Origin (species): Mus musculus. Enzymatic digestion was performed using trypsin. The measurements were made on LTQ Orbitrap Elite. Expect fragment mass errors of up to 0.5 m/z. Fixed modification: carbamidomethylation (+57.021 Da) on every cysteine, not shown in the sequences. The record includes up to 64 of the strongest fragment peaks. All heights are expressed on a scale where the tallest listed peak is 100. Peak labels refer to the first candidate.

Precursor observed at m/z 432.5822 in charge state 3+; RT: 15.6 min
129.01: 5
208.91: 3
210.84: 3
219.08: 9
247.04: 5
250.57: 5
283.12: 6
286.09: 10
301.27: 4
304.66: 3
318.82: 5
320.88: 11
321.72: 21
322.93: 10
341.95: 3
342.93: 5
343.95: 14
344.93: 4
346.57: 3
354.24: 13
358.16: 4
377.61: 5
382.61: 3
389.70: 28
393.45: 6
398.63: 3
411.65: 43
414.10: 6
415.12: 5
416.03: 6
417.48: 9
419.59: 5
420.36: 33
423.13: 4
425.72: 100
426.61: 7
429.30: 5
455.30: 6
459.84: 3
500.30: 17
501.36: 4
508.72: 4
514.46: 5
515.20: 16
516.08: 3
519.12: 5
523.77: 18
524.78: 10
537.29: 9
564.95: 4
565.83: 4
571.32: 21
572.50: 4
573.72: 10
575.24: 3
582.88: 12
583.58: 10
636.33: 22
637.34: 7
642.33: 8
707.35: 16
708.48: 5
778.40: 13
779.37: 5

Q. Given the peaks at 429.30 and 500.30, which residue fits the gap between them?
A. The residue mass of alanine (A) is 71.04, which matches the gap of 71.00.

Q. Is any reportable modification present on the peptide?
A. No, none to report.

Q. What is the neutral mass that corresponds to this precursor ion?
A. M = (m/z − 1.00728) × 3 = 1294.725 Da.

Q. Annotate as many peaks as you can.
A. 429.30 y4+, 500.30 y5+ +A, 219.08 y7+++ +GP, 571.32 b5+, 642.33 b6+ +A, 321.72 b6++, 778.40 b8-H2O+, 286.09 a3+ or b5++, 389.70 b8-H2O++ or y12+++, 425.72 b9-H2O++ or b9-NH3++, 501.36 y5+ 13C, 572.50 b5+ 13C, 779.37 b8-H2O+ 13C

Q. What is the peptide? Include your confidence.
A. EALEKAGPAPKGK (prob. 0.90)

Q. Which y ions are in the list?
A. y4, y5 and y7.

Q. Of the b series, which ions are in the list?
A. b5 and b6.

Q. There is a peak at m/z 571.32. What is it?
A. Ion: b5+. m/z: 571.32. Corresponds to the first 5 residues (EALEK), charge 1+.

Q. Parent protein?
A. Actin maturation protease (Actmap, J3QPC3), residues 93 to 105.